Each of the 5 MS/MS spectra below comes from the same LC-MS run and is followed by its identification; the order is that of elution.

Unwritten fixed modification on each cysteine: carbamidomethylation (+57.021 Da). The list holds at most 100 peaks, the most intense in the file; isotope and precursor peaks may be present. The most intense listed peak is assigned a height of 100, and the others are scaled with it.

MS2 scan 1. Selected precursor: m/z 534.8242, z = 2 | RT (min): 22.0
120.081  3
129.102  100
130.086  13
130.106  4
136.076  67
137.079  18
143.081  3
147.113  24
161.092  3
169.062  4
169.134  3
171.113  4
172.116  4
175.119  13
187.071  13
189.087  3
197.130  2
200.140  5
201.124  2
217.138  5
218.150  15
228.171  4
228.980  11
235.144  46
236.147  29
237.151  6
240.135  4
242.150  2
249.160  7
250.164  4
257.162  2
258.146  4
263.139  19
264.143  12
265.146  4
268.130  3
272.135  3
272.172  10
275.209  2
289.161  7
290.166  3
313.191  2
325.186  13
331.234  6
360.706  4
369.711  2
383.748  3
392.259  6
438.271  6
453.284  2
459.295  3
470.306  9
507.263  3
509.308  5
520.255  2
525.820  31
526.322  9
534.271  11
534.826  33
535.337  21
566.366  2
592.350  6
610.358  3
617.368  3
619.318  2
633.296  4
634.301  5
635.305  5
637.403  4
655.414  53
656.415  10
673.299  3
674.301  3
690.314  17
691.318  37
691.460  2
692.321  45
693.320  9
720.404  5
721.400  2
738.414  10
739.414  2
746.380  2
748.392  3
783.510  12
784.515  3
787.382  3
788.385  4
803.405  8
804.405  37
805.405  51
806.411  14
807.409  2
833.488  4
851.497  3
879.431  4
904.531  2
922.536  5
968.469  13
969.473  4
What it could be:
  EGVKPVQLAK | almost certain
Modified residues: none
Formula: C48H85N13O14
Share of listed intensity explained: 41%
Cleavages seen: 8 of 9
What each peak is:
mz,ion
147.113,y1
218.150,y2
331.234,y3
459.295,y4
655.414,y6
783.510,y7
392.259,y7 2+
470.306,y9 2+
187.071,b2
610.358,b6
738.414,b7
369.711,b7 2+
851.497,b8
922.536,b9
129.102,y1-H2O
130.086,y1-NH3
200.140,y2-H2O
201.124,y2-NH3
383.748,y7-NH3 2+
169.062,b2-H2O
268.130,b3-H2O
592.350,b6-H2O
720.404,b7-H2O
360.706,b7-H2O 2+
833.488,b8-H2O
904.531,b9-H2O
258.146,a3
525.820,parent-H2O 2+
534.826,parent 2+
325.186,int(PVQ)
438.271,int(PVQL)
453.284,int(KPVQ)
509.308,int(PVQLA)
130.106,y1-H2O isotope
526.322,parent-H2O 2+ isotope
656.415,y6 isotope
739.414,b7 isotope
784.515,y7 isotope

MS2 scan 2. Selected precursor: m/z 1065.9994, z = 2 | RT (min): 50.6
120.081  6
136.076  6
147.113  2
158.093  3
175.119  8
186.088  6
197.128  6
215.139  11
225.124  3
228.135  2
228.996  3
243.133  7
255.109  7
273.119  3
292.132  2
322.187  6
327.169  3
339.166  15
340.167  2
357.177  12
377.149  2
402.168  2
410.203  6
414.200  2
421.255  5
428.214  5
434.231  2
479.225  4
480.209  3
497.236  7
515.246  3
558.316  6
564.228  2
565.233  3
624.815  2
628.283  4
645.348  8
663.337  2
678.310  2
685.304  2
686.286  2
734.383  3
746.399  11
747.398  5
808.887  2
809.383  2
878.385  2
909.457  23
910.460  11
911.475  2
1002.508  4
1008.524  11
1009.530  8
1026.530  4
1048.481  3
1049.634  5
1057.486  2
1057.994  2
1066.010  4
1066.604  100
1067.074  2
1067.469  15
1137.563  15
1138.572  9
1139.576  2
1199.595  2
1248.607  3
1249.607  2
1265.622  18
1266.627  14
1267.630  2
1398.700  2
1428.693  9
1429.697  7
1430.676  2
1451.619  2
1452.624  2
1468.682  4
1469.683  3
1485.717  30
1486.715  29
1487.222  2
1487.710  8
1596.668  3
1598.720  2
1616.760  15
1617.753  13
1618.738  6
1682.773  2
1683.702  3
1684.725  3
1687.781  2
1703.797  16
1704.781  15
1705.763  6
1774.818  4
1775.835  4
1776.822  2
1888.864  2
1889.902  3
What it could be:
  EINASMGYQEVYTSHVFR | almost certain
Modified residues: none
Formula: C94H139N25O30S
Share of listed intensity explained: 64%
Cleavages seen: 16 of 17
What each peak is:
mz,ion
175.119,y1
322.187,y2
421.255,y3
558.316,y4
645.348,y5
746.399,y6
909.457,y7
1008.524,y8
1137.563,y9
1265.622,y10
1428.693,y11
1485.717,y12
1616.760,y13
808.887,y13 2+
1703.797,y14
1774.818,y15
1888.864,y16
243.133,b2
357.177,b3
428.214,b4
515.246,b5
158.093,y1-NH3
1248.607,y10-NH3
1468.682,y12-NH3
1598.720,y13-H2O
225.124,b2-H2O
339.166,b3-H2O
410.203,b4-H2O
497.236,b5-H2O
628.283,b6-H2O
685.304,b7-H2O
686.286,b7-NH3
215.139,a2
1057.486,parent-NH3 2+
186.088,int(NA)
228.135,int(IN)
255.109,int(NAS-H2O)
273.119,int(NAS)
292.132,int(YQ)
120.081,F immonium
136.076,Y immonium
340.167,b3-H2O isotope
747.398,y6 isotope
809.383,y13 2+ isotope
910.460,y7 isotope
1009.530,y8 isotope
1057.994,parent-NH3 2+ isotope
1138.572,y9 isotope
1139.576,y9 2nd isotope
1249.607,y10-NH3 isotope
1266.627,y10 isotope
1267.630,y10 2nd isotope
1429.697,y11 isotope
1469.683,y12-NH3 isotope
1486.715,y12 isotope
1487.710,y12 2nd isotope
1617.753,y13 isotope
1775.835,y15 isotope

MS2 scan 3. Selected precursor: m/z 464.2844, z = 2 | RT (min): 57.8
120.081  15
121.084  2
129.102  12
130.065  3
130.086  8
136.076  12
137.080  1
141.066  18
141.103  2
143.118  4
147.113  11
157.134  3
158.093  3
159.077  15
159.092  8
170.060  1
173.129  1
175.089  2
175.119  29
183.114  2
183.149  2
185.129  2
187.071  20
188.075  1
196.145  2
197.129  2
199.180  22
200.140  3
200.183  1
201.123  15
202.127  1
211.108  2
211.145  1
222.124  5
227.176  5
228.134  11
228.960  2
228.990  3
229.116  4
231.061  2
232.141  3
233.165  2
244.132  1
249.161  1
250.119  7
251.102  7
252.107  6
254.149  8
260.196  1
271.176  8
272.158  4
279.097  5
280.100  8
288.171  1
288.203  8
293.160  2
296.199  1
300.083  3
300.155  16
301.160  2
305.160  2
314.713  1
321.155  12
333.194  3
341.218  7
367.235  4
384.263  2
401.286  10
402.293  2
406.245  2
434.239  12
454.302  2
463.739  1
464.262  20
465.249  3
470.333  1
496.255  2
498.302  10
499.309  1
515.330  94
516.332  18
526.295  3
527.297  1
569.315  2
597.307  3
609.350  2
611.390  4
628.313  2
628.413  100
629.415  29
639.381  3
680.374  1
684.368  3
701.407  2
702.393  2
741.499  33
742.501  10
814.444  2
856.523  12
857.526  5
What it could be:
  ADIINLLR | almost certain
Modified residues: none
Formula: C41H74N12O12
Share of listed intensity explained: 65%
Cleavages seen: 7 of 7
What each peak is:
mz,ion
175.119,y1
288.203,y2
401.286,y3
515.330,y4
628.413,y5
314.713,y5 2+
741.499,y6
856.523,y7
187.071,b2
300.155,b3
158.093,y1-NH3
271.176,y2-NH3
384.263,y3-NH3
498.302,y4-NH3
611.390,y5-NH3
159.077,a2
272.158,a3
199.180,int(II-CO)
200.140,int(IN-CO)
201.123,int(DI-CO)
227.176,int(II)
228.134,int(IN)
229.116,int(DI)
341.218,int(IIN)
454.302,int(IINL)
188.075,b2 isotope
200.183,int(II-CO) isotope
202.127,int(DI-CO) isotope
301.160,b3 isotope
402.293,y3 isotope
499.309,y4-NH3 isotope
516.332,y4 isotope
629.415,y5 isotope
742.501,y6 isotope
857.526,y7 isotope

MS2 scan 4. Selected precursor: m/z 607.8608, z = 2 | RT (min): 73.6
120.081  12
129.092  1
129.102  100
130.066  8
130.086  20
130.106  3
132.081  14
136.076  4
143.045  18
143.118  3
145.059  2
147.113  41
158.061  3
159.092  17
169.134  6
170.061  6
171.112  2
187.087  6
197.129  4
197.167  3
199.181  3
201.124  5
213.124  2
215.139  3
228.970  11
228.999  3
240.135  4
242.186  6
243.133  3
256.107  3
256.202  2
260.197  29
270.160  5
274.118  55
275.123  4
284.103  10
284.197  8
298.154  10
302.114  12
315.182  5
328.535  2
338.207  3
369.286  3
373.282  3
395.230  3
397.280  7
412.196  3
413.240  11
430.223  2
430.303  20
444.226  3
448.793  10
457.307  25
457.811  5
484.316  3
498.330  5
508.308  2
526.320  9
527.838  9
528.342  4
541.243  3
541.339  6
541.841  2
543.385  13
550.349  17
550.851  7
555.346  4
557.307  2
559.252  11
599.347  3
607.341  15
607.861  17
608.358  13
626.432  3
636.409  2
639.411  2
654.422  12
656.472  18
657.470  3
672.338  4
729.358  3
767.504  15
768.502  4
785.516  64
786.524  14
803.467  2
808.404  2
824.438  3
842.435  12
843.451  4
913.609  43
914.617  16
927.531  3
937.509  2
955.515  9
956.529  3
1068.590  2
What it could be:
  DWKELLGILK | almost certain
Modified residues: none
Formula: C58H95N13O15
Share of listed intensity explained: 76%
Cleavages seen: 9 of 9
What each peak is:
mz,ion
147.113,y1
260.197,y2
373.282,y3
430.303,y4
543.385,y5
656.472,y6
785.516,y7
913.609,y8
457.307,y8 2+
550.349,y9 2+
302.114,b2
559.252,b4
672.338,b5
842.435,b7
955.515,b8
129.102,y1-H2O
130.086,y1-NH3
242.186,y2-H2O
767.504,y7-H2O
448.793,y8-NH3 2+
541.339,y9-H2O 2+
284.103,b2-H2O
412.196,b3-H2O
541.243,b4-H2O
824.438,b7-H2O
937.509,b8-H2O
274.118,a2
927.531,a8
599.347,parent-NH3 2+
607.861,parent 2+
143.118,int(LG-CO)
171.112,int(LG)
215.139,int(EL-CO)
243.133,int(EL)
284.197,int(LLG)
315.182,int(WK)
397.280,int(LLGI)
413.240,int(ELLG)
444.226,int(WKE)
484.316,int(KELL)
557.307,int(WKEL)
159.092,W immonium
130.106,y1-H2O isotope
275.123,a2 isotope
457.811,y8 2+ isotope
541.841,y9-H2O 2+ isotope
550.851,y9 2+ isotope
608.358,parent 2+ isotope
657.470,y6 isotope
768.502,y7-H2O isotope
786.524,y7 isotope
914.617,y8 isotope

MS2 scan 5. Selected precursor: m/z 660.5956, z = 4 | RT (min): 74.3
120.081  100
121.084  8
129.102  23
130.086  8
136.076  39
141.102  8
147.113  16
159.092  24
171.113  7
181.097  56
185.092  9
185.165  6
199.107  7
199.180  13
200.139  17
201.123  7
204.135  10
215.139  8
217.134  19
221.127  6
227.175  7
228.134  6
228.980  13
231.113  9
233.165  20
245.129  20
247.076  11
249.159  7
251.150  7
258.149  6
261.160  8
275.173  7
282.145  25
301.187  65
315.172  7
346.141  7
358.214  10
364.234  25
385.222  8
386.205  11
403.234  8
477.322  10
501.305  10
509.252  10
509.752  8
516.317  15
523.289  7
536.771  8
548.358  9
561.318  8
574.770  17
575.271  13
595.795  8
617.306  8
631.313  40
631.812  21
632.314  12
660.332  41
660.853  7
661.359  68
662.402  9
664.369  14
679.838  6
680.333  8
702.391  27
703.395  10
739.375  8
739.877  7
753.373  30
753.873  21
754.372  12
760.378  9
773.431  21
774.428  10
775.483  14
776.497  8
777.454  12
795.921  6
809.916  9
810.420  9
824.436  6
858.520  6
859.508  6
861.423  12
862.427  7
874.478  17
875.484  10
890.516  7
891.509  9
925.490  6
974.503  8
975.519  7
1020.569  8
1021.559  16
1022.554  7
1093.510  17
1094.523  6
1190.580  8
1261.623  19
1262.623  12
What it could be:
  APSLGM(ox)HIGHMIPFIFTAWLQQK | highly likely
  APSLGMHIGHM(ox)IPFIFTAWLQQK | less likely
The fragments leave the site open.
Modified residues: oxidation on M6
Formula: C124H187N31O29S2
Share of listed intensity explained: 43%
Cleavages seen: 14 of 22
What each peak is, taking the likeliest candidate:
mz,ion
147.113,y1
275.173,y2
403.234,y3
516.317,y4
702.391,y5
773.431,y6
874.478,y7
1021.559,y8
824.436,y21 3+
509.252,b10 2+
574.770,b11 2+
1261.623,b12
631.313,b12 2+
679.838,b13 2+
753.373,b14 2+
809.916,b15 2+
129.102,y1-H2O
130.086,y1-NH3
258.149,y2-NH3
385.222,y3-H2O
386.205,y3-NH3
141.102,a2
228.134,a3
358.214,int(IPF)
120.081,F immonium
159.092,W immonium
121.084,F immonium isotope
509.752,b10 2+ isotope
575.271,b11 2+ isotope
631.812,b12 2+ isotope
632.314,b12 2+ 2nd isotope
703.395,y5 isotope
753.873,b14 2+ isotope
754.372,b14 2+ 2nd isotope
774.428,y6 isotope
810.420,b15 2+ isotope
875.484,y7 isotope
1022.554,y8 isotope
1262.623,b12 isotope

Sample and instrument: Experimental condition: organism: Metallosphaera javensis and Candidatus Micrarchaeota ARM-1; material: whole cells; treatment: co-culture with symbiont ARM-1. The enzyme used for digestion was trypsin. Recorded with HCD fragmentation (instrument: Orbitrap Exploris 480).